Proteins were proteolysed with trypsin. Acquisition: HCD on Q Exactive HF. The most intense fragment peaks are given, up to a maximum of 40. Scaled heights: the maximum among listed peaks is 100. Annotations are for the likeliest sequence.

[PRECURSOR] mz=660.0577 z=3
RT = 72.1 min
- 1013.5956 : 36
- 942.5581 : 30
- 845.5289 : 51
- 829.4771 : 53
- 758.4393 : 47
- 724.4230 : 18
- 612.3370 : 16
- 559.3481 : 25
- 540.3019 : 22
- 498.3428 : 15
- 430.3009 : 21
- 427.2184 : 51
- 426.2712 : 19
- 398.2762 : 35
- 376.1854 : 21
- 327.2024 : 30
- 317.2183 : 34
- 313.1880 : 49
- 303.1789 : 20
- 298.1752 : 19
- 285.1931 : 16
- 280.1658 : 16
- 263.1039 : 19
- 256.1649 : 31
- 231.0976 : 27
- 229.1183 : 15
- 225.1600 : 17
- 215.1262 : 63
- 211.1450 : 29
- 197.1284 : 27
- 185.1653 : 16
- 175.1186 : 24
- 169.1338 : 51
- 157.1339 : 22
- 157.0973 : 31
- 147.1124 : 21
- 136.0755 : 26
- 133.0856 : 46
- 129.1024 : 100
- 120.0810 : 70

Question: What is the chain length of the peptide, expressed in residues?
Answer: It has 20 residues.

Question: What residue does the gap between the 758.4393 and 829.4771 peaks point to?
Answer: Gap: 71.0378 | Match: alanine (A) | Residue mass: 71.0371

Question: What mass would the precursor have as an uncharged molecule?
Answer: The expression (m/z − 1.00728) × 3 evaluates to 1977.151 Da.

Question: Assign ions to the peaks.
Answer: y1 = 147.1124, y3 = 317.2183, y4 = 430.3009, y5 = 559.3481, y7 = 758.4393, y8 = 829.4771, y9 = 942.5581, y10 = 1013.5956, b2 = 157.0973, b3 = 256.1649, b4 = 313.1880, b5 = 426.2712, a2 = 129.1024, a4 = 285.1931, a5 = 398.2762, internal-PVT-H2O = 280.1658, internal-PVT = 298.1752, internal-ALAA = 327.2024, internal-PVTE = 427.2184, internal-PVTEI = 540.3019

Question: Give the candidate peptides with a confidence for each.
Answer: GVVGIPVTEIALAAQELGIK - 99%

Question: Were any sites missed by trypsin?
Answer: The peptide contains none.

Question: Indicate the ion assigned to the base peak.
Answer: The peak at m/z 129.1024 is a2: the first 2 residues (GV), charge 1+, minus CO.

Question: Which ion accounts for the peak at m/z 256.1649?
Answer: The ion b3 accounts for m/z 256.1649: the first 3 residues (GVV), charge 1+.

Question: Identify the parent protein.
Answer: 2-hydroxyacyl-CoA lyase 1 (Hacl1, Q9QXE0), residues 37 to 56; the same sequence is also encoded elsewhere (other genes: 1).